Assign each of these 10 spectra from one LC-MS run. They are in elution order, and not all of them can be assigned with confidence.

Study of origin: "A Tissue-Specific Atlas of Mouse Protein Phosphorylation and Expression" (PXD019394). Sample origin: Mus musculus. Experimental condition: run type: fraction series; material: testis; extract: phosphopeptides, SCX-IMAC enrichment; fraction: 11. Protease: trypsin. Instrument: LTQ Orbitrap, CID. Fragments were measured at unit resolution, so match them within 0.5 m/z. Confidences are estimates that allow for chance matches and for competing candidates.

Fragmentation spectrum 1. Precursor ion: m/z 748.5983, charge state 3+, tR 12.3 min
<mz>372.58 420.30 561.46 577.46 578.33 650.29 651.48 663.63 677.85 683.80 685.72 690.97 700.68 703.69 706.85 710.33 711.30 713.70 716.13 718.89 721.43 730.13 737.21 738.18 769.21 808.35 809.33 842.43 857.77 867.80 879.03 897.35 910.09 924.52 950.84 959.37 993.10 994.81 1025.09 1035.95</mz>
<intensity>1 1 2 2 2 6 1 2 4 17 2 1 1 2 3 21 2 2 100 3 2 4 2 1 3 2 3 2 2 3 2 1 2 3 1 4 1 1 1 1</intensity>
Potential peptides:
1. TKS[+79.9663]DES[+79.9663]GEEKNGDEDC[+57.0215]QR (outside chance)
2. T[+79.9663]KS[+79.9663]DESGEEKNGDEDC[+57.0215]QR (outside chance)
3. T[+79.9663]KSDES[+79.9663]GEEKNGDEDC[+57.0215]QR (outside chance)
The fragments leave the site open.
Fragment ions for the leading candidate: b10-H3PO4++ = 577.46, precursor-H3PO4+++ = 716.13, y12++ = 718.89, b13++ = 769.21, b6 = 808.35, b15-H3PO4++ = 842.43, y15++ = 924.52

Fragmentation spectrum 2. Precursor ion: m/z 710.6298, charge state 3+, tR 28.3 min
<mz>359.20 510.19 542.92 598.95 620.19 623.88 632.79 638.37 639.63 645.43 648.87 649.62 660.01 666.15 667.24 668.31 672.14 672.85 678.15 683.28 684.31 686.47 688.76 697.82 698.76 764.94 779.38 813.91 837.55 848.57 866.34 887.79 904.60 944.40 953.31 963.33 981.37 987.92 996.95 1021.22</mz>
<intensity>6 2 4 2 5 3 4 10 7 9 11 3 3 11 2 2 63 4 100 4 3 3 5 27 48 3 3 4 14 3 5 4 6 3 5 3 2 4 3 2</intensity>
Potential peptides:
1. HSLSGSS[+79.9663]PGMKDTPQT[+79.9663]PSR (favoured)
2. HSLS[+79.9663]GSSPGMKDTPQT[+79.9663]PSR (outside chance)
3. HSLSGS[+79.9663]SPGMKDTPQT[+79.9663]PSR (outside chance)
The fragments leave the site open.
Fragment ions for the leading candidate: y3 = 359.20, b12++ = 632.79, b7-H3PO4 = 638.37, y12-H3PO4++ = 648.87, y5 = 668.31, precursor-H3PO4+++ = 678.15, y12++ = 697.82, b16-H3PO4++ = 837.55, y7 = 866.34, y17-H3PO4++ = 904.60, y17++ = 953.31, y8-H2O = 963.33, y8 = 981.37, y18++ = 996.95

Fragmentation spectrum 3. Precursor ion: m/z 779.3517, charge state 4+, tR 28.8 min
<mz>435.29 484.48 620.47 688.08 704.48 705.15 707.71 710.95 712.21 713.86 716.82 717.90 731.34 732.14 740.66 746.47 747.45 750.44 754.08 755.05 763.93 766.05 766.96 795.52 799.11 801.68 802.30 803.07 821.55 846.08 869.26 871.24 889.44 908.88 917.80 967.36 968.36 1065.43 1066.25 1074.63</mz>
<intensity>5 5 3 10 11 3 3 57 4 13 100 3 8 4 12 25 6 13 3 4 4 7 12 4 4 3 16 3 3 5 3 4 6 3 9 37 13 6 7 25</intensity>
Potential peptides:
1. KLSSSES[+79.9663]PAPDTGSSAASGEADTSRPGTQQK (outside chance)
2. KLS[+79.9663]SSESPAPDTGSSAASGEADTSRPGTQQK (outside chance)
3. KLSS[+79.9663]SESPAPDTGSSAASGEADTSRPGTQQK (outside chance)
4. KLSSS[+79.9663]ESPAPDTGSSAASGEADTSRPGTQQK (outside chance)
The fragments leave the site open.
Fragment ions for the leading candidate: b9-H3PO4++ = 435.29, b13-H3PO4++ = 620.47, y13++ = 688.08, y22-H2O+++ = 710.95, y22+++ = 716.82, y23+++ = 740.66, y15++ = 766.96, y16++ = 802.30, y17++ = 846.08, y18++ = 889.44, y19++ = 917.80, b9 = 967.36, y22++ = 1074.63

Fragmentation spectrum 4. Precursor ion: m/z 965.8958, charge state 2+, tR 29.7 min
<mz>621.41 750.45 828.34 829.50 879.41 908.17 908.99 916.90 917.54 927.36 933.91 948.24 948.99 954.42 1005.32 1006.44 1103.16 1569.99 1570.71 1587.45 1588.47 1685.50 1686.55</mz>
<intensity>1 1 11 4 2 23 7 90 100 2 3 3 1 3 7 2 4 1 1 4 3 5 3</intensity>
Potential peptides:
1. RVIENTDGS[+79.9663]EEEMDAR (probable)
2. RVIENT[+79.9663]DGSEEEMDAR (outside chance)
The fragments leave the site open.
Mass error: -0.3 ppm; Bonds covered: 6 of 15
Fragment ions for the leading candidate: y5 = 621.41, y6 = 750.45, b7 = 828.34, b7 13C = 829.50, y7 = 879.41, precursor-H3PO4++ = 916.90, y8-H3PO4 = 948.24, b9-H3PO4 = 954.42, y9-H3PO4 = 1005.32, y9-H3PO4 13C = 1006.44, b13 = 1570.71, b14 = 1685.50, b14 13C = 1686.55

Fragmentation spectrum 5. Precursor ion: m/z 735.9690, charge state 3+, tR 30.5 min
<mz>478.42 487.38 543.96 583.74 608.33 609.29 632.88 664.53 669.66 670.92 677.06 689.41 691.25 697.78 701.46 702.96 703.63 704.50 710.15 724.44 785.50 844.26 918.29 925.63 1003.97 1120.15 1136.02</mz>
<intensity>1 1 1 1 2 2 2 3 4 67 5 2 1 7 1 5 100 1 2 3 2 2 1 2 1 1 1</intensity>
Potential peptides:
1. AERGGS[+79.9663]S[+79.9663]GEELEDEEPVKK (probable)
Mass error: -1.1 ppm; Bonds covered: 1 of 18
Fragment ions: y17+++ = 669.66, precursor-H3PO4+++ = 703.63

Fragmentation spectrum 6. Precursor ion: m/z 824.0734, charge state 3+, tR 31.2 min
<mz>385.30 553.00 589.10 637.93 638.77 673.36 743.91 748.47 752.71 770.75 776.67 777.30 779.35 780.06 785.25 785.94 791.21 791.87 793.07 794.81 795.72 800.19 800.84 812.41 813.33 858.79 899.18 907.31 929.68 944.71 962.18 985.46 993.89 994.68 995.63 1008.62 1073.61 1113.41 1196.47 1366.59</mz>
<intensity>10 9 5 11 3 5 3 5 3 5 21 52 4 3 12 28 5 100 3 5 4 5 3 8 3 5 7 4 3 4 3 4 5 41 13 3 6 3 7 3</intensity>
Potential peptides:
1. VQEQGDQKAPDAVPSRPTT[+79.9663]PLR (uncertain)
2. VQEQGDQKAPDAVPS[+79.9663]RPTTPLR (outside chance)
3. VQEQGDQKAPDAVPSRPT[+79.9663]TPLR (outside chance)
The fragments leave the site open.
Fragment ions for the leading candidate: y3 = 385.30, y9++ = 553.00, y11-H3PO4++ = 589.10, y11++ = 637.93, y13++ = 743.91, y20+++ = 748.47, y14++ = 779.35, b7 = 785.25, precursor-H3PO4+++ = 791.87, y16++ = 907.31, b19-H3PO4++ = 994.68, y19-H3PO4++ = 1008.62, b11 = 1196.47, b13 = 1366.59

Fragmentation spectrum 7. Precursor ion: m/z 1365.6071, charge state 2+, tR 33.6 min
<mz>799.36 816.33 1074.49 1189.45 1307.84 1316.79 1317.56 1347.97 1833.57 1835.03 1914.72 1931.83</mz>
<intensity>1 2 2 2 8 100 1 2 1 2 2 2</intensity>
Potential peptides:
1. LLKEGEEPTVYS[+79.9663]DDEEPKDETAR (outside chance)
2. LLKEGEEPT[+79.9663]VYSDDEEPKDETAR (outside chance)
3. LLKEGEEPTVY[+79.9663]SDDEEPKDETAR (outside chance)
The fragments leave the site open.
Fragment ions for the leading candidate: y7 = 816.33, y9 = 1074.49, y10 = 1189.45, precursor-H3PO4++ = 1316.79

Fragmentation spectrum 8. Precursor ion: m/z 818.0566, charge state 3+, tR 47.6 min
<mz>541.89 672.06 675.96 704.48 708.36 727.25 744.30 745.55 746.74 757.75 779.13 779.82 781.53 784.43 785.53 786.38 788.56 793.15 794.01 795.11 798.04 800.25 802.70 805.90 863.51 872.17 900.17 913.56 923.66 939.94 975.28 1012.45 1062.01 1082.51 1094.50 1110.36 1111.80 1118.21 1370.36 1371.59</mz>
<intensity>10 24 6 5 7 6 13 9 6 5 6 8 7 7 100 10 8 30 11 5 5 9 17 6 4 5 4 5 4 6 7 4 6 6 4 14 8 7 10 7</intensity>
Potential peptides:
1. TLDRS[+79.9663]GDLGDMEPLKGAPLMQK (favoured)
2. T[+79.9663]LDRSGDLGDMEPLKGAPLMQK (outside chance)
The fragments leave the site open.
Fragment ions for the leading candidate: y10++ = 541.89, y12++ = 672.06, y19+++ = 708.36, y7 = 744.30, y14++ = 757.75, y21+++ = 784.43, precursor-H3PO4+++ = 785.53, b10-H3PO4 = 1012.45, y19++ = 1062.01, y10 = 1082.51, b10 = 1110.36, b12 = 1370.36

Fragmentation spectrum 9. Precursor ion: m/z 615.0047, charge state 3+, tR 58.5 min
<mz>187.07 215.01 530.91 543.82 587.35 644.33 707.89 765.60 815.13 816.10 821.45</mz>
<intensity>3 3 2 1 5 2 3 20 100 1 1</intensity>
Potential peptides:
1. TLVDQILSQTANDLRR (probable)
Mass error: -2.0 ppm; Bonds covered: 5 of 15
Fragment ions: a2 = 187.07, b2 = 215.01, y10++ = 587.35, y11++ = 644.33, y12++ = 707.89, y13++ = 765.60, y14++ = 815.13

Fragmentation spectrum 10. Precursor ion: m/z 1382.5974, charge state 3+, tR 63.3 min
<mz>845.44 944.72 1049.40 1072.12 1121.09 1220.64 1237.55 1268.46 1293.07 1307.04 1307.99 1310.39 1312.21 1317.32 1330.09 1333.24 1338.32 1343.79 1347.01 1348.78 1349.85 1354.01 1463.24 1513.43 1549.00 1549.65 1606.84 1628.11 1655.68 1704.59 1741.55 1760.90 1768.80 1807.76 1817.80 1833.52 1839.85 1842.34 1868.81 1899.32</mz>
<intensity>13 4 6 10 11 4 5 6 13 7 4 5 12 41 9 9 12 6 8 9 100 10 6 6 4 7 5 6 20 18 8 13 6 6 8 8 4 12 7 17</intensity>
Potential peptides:
1. LHNFIIPDVLEEEEEGS[+79.9663]ES[+79.9663]EPEGQDIDELYHFVK (probable)
Mass error: -1.3 ppm; Bonds covered: 4 of 33
Fragment ions: y14++ = 845.44, y16-H3PO4++ = 944.72, b18-H2O++ or y27-H3PO4+++ = 1072.12, y19-H3PO4++ = 1121.09, b22-H3PO4++ = 1293.07, b22-H2O++ = 1333.24, precursor-H3PO4+++ = 1349.85, y28-H3PO4++ = 1655.68, y28++ = 1704.59, y30-H3PO4++ = 1768.80, b15 = 1807.76, y30++ = 1817.80, y31-H3PO4++ = 1842.34, y32-H3PO4++ = 1899.32